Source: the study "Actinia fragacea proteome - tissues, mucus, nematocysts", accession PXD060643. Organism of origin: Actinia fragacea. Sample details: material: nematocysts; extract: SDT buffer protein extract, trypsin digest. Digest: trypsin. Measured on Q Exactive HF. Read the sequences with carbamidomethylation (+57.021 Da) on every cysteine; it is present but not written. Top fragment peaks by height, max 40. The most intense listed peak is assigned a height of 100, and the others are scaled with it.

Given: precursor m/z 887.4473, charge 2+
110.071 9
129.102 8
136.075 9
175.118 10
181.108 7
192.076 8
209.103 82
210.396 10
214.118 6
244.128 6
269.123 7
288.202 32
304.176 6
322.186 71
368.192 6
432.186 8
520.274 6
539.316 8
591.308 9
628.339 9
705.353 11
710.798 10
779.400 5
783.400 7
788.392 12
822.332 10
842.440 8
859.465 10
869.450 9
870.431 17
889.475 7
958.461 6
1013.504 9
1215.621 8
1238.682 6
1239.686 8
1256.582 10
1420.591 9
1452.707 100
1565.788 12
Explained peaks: 110.071 Imm-H, 175.118 y1, 181.108 a2, 209.103 b2, 214.118 int. VN, 288.202 y2, 304.176 b3-H2O, 322.186 b3, 705.353 y6-NH3, 779.400 y7, 783.400 y14++, 1013.504 y9, 1256.582 y11, 1452.707 y13, 1565.788 y14
Proposed peptides:
1. AHLPVNESFGFTADLR | 90%
Elemental formula: C80H120N22O24 | Calculated monoisotopic mass: 1772.8846 Da | Precursor mass error: -2.6 ppm | Bond coverage: 7 of 15 | From protein: Translation elongation factor 2-like (LOC116294198, A0A6P8HY58) | Residues: 769-784 | Precursor neutral mass: 1772.880 Da | Order taken from the database: A1-H2, P4-V5, N6-E7, S8-F9, G10-D14